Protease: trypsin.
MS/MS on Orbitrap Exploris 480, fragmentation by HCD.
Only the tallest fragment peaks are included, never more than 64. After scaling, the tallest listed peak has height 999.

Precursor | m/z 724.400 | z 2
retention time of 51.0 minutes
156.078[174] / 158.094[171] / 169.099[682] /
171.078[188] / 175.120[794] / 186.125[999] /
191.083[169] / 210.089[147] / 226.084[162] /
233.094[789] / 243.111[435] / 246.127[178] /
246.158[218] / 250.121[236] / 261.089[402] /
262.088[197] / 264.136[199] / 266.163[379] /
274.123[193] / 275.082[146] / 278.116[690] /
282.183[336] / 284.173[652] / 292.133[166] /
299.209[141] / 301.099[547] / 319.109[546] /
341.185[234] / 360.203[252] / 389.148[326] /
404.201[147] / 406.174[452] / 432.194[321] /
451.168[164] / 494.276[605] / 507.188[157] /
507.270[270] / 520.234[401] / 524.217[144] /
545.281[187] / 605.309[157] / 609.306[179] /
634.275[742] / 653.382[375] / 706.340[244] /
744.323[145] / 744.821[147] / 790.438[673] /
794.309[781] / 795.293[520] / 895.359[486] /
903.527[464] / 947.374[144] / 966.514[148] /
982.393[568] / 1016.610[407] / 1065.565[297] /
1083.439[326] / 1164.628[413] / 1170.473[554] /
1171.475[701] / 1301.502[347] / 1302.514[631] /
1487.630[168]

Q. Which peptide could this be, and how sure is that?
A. GTC[Carbamidomethyl]ILLHGNVVHK - 99%

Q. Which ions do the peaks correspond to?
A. 790.438 [y7], 284.173 [y2], 301.099 [b3-H2O], 319.109 [b3], 903.527 [y8], 1164.628 [b11], 1016.610 [y9], 266.163 [y2-H2O], 653.382 [y6], 432.194 [b4], 1065.565 [b10], 545.281 [b5], 404.201 [a4]

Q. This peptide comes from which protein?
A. Phytanoyl-CoA dioxygenase domain-containing protein 1 (A0A8R2GD98), residues 271 to 283; the same sequence is also encoded elsewhere (other genes: 1).

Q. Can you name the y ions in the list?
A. y2, y6, y7, y8 and y9.

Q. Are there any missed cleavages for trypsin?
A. No missed cleavages.

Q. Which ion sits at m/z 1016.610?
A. The peak at m/z 1016.610 belongs to y9, i.e. the last 9 residues (LLHGNVVHK), charge 1+.